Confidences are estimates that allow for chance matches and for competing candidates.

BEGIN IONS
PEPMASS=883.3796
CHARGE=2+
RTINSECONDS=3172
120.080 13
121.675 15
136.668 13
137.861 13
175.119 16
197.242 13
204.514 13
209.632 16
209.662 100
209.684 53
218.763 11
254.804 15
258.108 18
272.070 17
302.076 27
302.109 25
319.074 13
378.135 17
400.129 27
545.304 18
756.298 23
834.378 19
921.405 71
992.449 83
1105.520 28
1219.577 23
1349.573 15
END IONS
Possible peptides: {"EC[Carbamidomethyl]QENLASC[Carbamidomethyl]EEQLR": "near certain"}
Modifications: carbamidomethylation on C2 and carbamidomethylation on C9
Monoisotopic mass: 1764.7407 Da
Intensity explained: 48%
Backbone bonds with an ion: 7 of 13
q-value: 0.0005
Measured neutral mass: 1764.745 Da
Order taken from the database: E1-E4, C9-E10, E11-L13
What each peak is: y1 at 175.119; y4 at 545.304; y6 at 834.378; y7 at 921.405; y8 at 992.449; y9 at 1105.520; y10 at 1219.577; b2-H2O at 272.070; b3-H2O at 400.129; b6-H2O at 756.298; internal-QE at 258.108

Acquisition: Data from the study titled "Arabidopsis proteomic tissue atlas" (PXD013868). In terms of species, the sample is from Arabidopsis thaliana. The sample: strain: Columbia-0; genotype: wild type. Protein digestion was performed with trypsin. MS/MS on Q Exactive HF, fragmentation by HCD.